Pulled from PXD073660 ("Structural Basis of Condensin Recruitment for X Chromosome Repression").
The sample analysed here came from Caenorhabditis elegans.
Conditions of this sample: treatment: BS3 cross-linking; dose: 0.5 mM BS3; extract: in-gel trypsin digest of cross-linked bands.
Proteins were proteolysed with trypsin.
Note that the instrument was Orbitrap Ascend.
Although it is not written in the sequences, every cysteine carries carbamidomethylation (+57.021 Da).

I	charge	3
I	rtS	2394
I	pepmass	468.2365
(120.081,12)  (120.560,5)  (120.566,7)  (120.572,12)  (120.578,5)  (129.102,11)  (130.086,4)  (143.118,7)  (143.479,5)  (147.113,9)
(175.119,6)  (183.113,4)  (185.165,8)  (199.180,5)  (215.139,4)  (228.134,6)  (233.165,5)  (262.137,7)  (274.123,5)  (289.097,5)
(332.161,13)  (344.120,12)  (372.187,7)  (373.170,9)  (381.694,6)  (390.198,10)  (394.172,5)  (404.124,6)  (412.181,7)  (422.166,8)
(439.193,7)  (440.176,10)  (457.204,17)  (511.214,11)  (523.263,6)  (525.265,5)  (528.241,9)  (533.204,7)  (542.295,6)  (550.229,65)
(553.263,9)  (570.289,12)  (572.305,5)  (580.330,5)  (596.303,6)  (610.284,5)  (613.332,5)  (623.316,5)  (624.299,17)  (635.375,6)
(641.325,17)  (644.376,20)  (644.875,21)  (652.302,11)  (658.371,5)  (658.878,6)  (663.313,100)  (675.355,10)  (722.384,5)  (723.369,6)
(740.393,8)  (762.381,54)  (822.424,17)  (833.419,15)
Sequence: LNGGDIAVLCQDK
Match probability: 0.99
PTMs: only the fixed ones
Formula: C58H99N17O21S
Precursor mass error: -3.2 ppm
Explained intensity: 65%
Bond coverage: 9 of 12
Protein: Mitotic chromosome and X-chromosome-associated protein mix-1 (mix-1, Q09591)
Measured neutral mass: 1401.688 Da
Residues whose order the peaks leave open: L1-N2, G3-D5
Ion assignments:
* 663.313 = y5+
* 550.229 = y4+
* 762.381 = y6+
* 457.204 = b5+
* 641.325 = b7+
* 624.299 = b7-NH3+
* 833.419 = y7+
* 332.161 = y5++
* 570.289 = b6+
* 344.120 = int NGGD
* 129.102 = y1-H2O+
* 440.176 = b5-NH3+
* 390.198 = y3+
* 373.170 = y3-NH3+
* 147.113 = y1+
* 553.263 = b6-NH3+
* 740.393 = b8+
* 439.193 = b5-H2O+
* 372.187 = y3-H2O+
* 533.204 = y4-NH3+
* 262.137 = y2+
* 404.124 = int CQD
* 228.134 = b2+
* 723.369 = b8-NH3+
* 381.694 = y6++
* 542.295 = a6+
* 274.123 = int LC
* 289.097 = int CQ
* 623.316 = b7-H2O+
* 722.384 = b8-H2O+
* 613.332 = a7+
* 130.086 = y1-NH3+